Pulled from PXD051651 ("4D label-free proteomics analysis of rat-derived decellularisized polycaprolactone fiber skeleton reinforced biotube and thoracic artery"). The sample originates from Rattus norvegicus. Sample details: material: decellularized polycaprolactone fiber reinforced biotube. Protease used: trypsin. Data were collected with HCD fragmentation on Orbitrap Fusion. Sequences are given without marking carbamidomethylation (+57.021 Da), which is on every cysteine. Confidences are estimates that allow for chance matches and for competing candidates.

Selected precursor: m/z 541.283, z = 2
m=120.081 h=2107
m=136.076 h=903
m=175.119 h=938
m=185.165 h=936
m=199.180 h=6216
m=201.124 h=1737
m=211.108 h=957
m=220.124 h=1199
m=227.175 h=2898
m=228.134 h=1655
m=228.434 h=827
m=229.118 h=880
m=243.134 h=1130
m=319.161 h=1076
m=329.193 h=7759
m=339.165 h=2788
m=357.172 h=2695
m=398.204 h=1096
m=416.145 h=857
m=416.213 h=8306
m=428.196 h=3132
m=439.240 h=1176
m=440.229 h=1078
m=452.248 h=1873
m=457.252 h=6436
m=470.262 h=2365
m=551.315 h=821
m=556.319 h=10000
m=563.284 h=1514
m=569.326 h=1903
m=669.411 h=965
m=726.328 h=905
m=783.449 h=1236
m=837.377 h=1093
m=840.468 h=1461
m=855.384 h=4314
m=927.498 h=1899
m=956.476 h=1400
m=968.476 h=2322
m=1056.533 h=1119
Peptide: ILEYFPN(+0.98)GK 95%
Chemical formula: C52H76N10O15; Calculated monoisotopic mass: 1080.5492 Da; Matched intensity: 37%; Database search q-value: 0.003; Species: Rattus norvegicus; Residues whose order the peaks leave open: E3-Y4, N7-K9
Annotation: y3 at 319.161; y4 at 416.213; y5 at 563.284; y7 at 855.384; y7 2+ at 428.196; y8 at 968.476; b2 at 227.175; y4-H2O at 398.204; y7-H2O at 837.377; a2 at 199.180; Imm-F at 120.081; Imm-Y at 136.076